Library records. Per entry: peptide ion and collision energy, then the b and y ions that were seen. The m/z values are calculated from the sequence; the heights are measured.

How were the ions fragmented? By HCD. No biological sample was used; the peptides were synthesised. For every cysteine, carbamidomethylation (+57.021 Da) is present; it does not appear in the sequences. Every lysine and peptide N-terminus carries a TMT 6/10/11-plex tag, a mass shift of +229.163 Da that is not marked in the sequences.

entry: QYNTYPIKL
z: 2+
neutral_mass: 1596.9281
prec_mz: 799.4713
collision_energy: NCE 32
mz: [358.229, 489.360, 521.292, 602.444, 635.335, 699.497, 733.924, 736.383, 862.560, 899.446, 963.608, 996.499, 1077.651, 1109.583, 1240.714]
rel_int: [639, 350, 240, 40, 230, 999, 599, 350, 200, 470, 130, 20, 130, 100, 180]
label: ["b1", "y2", "b2", "y3", "b3", "y4", "b8(2+)", "b4", "y5", "b5", "y6", "b6", "y7", "b7", "y8"]

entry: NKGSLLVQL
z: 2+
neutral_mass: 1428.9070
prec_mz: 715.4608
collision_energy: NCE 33
mz: [260.160, 344.213, 359.229, 423.266, 479.808, 536.350, 585.397, 585.884, 649.913, 845.525, 958.609, 1071.693, 1170.761]
rel_int: [120, 20, 30, 50, 300, 969, 80, 999, 699, 10, 40, 80, 80]
label: ["y2", "b1", "y3", "b4(2+)", "b5(2+)", "b6(2+)", "y5", "b7(2+)", "b8(2+)", "b4", "b5", "b6", "b7"]

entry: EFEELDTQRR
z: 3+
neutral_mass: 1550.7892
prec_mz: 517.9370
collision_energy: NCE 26
mz: [175.119, 280.667, 338.180, 359.213, 394.722, 459.244, 597.299, 635.324, 675.353, 689.346, 764.366, 877.450, 992.477]
rel_int: [100, 999, 40, 30, 579, 290, 60, 180, 30, 220, 330, 30, 310]
label: ["y1", "y4(2+)", "y5(2+)", "b1", "y6(2+)", "y7(2+)", "y9(2+)", "b3", "y5", "b9(2+)", "b4", "b5", "b6"]

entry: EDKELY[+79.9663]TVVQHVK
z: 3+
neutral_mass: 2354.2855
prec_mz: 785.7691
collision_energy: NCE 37
mz: [306.705, 359.213, 376.276, 416.252, 420.269, 474.240, 475.344, 480.774, 537.316, 612.403, 658.831, 709.354, 740.462, 758.889, 808.423, 839.530, 872.452, 938.598, 940.982, 941.534, 960.540, 1039.646, 1073.624]
rel_int: [230, 110, 999, 70, 90, 270, 669, 240, 220, 639, 270, 509, 290, 440, 420, 290, 260, 60, 50, 160, 60, 90, 40]
label: ["y3(2+)", "b1", "y1", "b3(2+)", "y5(2+)", "b2", "y2", "b4(2+)", "b5(2+)", "y3", "b6(2+)", "b7(2+)", "y4", "b8(2+)", "b9(2+)", "y5", "b10(2+)", "y6", "b11(2+)", "y11(2+)", "b4", "y7", "b5"]

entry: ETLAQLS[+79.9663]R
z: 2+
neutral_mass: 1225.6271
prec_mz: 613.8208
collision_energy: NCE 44
mz: [175.119, 359.213, 460.260, 573.345, 644.382, 772.440, 885.524]
rel_int: [529, 559, 889, 999, 919, 310, 30]
label: ["y1", "b1", "b2", "b3", "b4", "b5", "b6"]